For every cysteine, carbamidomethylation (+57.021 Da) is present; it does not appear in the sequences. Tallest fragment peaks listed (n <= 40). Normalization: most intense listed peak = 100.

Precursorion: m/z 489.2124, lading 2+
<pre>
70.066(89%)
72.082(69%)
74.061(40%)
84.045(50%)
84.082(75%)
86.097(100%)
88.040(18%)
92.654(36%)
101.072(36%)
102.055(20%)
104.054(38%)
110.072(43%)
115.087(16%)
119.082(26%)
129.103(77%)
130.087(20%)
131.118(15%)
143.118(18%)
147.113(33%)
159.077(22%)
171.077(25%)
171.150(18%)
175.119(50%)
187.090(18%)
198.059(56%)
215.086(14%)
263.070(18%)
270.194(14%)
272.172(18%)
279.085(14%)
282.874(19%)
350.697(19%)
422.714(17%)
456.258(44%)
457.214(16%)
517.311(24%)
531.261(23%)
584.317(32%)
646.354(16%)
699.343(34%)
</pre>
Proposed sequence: M[+15.9949]MDGAPSPR
Probability: 0.55
Alternatives: MM[+15.9949]DGAPSPR [0.45]
These differ only in where the modification sits.
From protein: Sulfotransferase (sult6b1, A0A671W982)
Location: 104-112
Taxon: Sparus aurata
Observed mass: 976.410 Da
Identified fragments for the first candidate: 175.119 is y1 +R, 272.172 is y2 +P, 456.258 is y4 +PS, 584.317 is y6 +GA, 699.343 is y7 +D, 279.085 is b2 +M[+15.9949]M, 215.086 is b2-CH4SO, 457.214 is p-CH4SO^2+, 70.066 is imm(P), 88.040 is imm(D), 104.054 is imm(M)

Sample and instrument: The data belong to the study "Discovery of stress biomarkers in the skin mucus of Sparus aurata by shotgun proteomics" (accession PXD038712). The sample was obtained from Sparus aurata. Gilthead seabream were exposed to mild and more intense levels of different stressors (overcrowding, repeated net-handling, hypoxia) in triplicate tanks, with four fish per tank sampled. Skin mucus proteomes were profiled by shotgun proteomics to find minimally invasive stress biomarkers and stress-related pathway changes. The digesting enzyme was trypsin. Run on Q Exactive.